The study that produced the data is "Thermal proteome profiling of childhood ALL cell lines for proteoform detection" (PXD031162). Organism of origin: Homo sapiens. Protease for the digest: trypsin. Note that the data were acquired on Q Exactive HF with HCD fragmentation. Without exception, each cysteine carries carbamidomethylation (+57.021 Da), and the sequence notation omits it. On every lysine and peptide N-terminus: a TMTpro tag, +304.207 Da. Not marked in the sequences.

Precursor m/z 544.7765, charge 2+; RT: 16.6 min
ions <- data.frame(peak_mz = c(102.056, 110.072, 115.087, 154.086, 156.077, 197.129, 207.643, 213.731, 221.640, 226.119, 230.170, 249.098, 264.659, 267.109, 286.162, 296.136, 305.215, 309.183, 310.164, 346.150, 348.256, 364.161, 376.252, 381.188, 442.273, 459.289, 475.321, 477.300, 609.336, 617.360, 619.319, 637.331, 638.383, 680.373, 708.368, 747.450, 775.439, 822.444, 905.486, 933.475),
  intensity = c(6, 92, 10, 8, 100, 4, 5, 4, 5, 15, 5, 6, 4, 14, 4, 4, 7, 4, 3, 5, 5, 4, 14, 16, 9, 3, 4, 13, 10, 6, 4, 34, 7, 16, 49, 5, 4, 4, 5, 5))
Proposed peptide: ATCAPQH - very likely
Mods: only the fixed ones
Molecular formula: C39[13C]7H74N12[15N]2O14S
Calculated mass: 1087.5405 Da
Bonds covered: 5 of 6
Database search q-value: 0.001
Protein match: Filamin-A (FLNA, P21333)
Residues: 2541-2547
Observed mass: 1087.538 Da
Specificity: one end was not made by the enzyme
Stretches of unproven order: P5-Q6
Matched peaks: 110.07 imm H | 156.08 y1+ | 226.12 PQ internal | 267.11 y2-NH3+ | 305.22 tag ion | 348.26 a1+ | 364.16 y3-NH3+ | 376.25 b1+ | 381.19 y3+ | 459.29 b2-H2O+ | 477.30 b2+ | 609.34 a3+ | 619.32 b3-H2O+ | 637.33 b3+ | 680.37 a4+ | 708.37 b4+ | 905.49 a6+ | 933.48 b6+